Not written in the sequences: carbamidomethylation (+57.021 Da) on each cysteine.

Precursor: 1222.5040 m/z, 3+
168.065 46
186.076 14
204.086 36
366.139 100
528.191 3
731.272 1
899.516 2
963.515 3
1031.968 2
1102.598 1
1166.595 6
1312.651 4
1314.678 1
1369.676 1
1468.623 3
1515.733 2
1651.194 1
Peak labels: none
What it could be: no reliable match
Precursor neutral mass: 3664.490 Da

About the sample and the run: Protease for the digest: trypsin. Fragmented using HCD.